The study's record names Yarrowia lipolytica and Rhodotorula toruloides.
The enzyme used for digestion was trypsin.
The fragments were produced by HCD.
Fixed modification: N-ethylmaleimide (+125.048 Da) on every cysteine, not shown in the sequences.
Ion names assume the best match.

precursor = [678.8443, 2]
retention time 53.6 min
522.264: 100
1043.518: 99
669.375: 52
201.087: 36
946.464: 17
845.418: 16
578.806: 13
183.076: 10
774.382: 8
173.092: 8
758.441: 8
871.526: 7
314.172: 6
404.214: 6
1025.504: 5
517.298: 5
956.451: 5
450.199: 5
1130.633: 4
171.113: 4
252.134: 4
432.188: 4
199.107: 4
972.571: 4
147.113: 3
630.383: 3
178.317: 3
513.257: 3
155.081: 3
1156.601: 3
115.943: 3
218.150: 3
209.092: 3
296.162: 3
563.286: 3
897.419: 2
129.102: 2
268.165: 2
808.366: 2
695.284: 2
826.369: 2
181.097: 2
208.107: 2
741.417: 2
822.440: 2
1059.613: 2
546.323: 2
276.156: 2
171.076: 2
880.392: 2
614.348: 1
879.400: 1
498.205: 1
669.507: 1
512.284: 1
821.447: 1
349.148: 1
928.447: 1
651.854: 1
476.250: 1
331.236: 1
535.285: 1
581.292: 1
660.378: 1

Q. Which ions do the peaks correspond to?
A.
  147.11 y1
  218.15 y2
  331.24 y3
  546.32 y5
  774.38 y6
  845.42 y7
  946.46 y8
  1043.52 y9
  522.26 y9^2
  1156.60 y10
  578.81 y10^2
  201.09 b2
  314.17 b3
  129.10 y1-H2O
  928.45 y8-H2O
  1025.50 y9-H2O
  513.26 y9-H2O^2
  183.08 b2-H2O
  296.16 b3-H2O
  173.09 a2
  171.11 PT-CO internal
  181.10 PT-H2O internal
  199.11 PT internal
  498.21 PTAC internal

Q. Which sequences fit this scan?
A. EALPTACNTLAK - near certain, 99%
Probably mixed in: QPASTIQILGAEK (2+), giving y2 276.16, y4 404.21, y5 517.30, y6 630.38, y7 758.44, y8 871.53, y9 972.57, y11 1130.63